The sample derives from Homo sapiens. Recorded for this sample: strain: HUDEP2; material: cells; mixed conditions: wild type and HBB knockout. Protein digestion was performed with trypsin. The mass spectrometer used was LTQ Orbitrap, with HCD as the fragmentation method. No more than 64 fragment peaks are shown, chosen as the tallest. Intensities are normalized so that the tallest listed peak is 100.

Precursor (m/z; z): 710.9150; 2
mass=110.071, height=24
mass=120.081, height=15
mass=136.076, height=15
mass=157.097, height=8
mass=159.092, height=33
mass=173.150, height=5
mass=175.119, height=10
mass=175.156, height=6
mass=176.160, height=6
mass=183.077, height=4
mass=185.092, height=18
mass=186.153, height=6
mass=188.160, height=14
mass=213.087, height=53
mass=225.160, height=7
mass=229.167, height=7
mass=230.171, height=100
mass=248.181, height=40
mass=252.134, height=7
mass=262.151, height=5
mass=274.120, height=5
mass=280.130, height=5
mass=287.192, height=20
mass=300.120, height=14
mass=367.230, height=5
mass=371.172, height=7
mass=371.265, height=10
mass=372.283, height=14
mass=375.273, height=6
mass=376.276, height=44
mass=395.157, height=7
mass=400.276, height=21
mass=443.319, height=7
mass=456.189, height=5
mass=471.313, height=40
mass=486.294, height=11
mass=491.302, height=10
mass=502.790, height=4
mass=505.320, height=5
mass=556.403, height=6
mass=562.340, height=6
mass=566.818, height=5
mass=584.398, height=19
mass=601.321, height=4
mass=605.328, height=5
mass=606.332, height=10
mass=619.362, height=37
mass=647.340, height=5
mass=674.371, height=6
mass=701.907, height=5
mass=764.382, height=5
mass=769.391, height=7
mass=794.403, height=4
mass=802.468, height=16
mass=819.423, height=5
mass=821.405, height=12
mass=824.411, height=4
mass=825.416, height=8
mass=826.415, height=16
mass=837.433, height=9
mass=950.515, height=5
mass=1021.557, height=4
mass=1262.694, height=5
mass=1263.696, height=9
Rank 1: [TMT6plex]-GIALW[Dioxidation]GGEK[TMT6plex]
Probability correct: 90%
Next best: none close
Theoretical neutral mass: 1419.8128 Da | Backbone bonds with an ion: 8 of 8 | Protein: Eukaryotic translation initiation factor 3 subunit B (EIF3B, P55884) | Neutral mass: 1419.815 Da | Residues whose order the peaks leave open: none
Assignments: y1 (376.28) | y2 (505.32) | y3 (562.34) | y4 (619.36) | y5 (837.43) | y6 (950.52) | y7 (1021.56) | b1 (287.19) | b2 (400.28) | b3 (471.31) | b4 (584.40) | b5 (802.47) | y5-H2O (819.42) | a2 (372.28) | a3 (443.32) | a4 (556.40) | prec-H2O 2+ (701.91) | imm W (159.09) | tag ion (230.17)